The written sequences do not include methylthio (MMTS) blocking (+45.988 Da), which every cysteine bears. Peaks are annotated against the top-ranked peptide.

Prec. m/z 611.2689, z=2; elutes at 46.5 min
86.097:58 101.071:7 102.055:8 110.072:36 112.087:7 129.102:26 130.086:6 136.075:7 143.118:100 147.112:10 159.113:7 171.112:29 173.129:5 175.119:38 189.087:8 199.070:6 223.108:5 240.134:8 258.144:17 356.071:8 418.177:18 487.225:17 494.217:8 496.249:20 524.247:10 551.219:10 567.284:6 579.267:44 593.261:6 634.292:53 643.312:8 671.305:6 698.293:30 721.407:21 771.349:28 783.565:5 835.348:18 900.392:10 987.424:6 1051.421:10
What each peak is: 175.119 is y1 +R | 551.219 is y4 +NM(+15.99)D | 698.293 is y5 +F | 835.348 is y6 +H | 418.177 is y6++ | 1051.421 is y8 +SE | 171.112 is b2 +GL | 258.144 is b3 +S | 524.247 is b5 +EH | 671.305 is b6 +F | 487.225 is y4-CH4SO | 634.292 is y5-CH4SO | 771.349 is y6-CH4SO | 900.392 is y7-CH4SO | 987.424 is y8-CH4SO | 240.134 is b3-H2O | 143.118 is a2 | 496.249 is a5 | 579.267 is precursor-CH4SO++ | 86.097 is imm L/I | 102.055 is imm E | 110.072 is imm H | 112.087 is imm R-NH3
Proposed sequence: GLSEHFNM(+15.99)DR, near certain, 99%
PTMs: oxidation on M8
Mass error: -1.0 ppm
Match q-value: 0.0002
Protein match: Serine palmitoyltransferase 1 (LCB1, P25045)
Protein positions: 334-343
Organism: Saccharomyces cerevisiae

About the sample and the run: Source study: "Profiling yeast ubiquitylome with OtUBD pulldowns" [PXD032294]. Organism of origin: Saccharomyces cerevisiae. Proteolysis: trypsin. Mass spectrometer used: Q Exactive.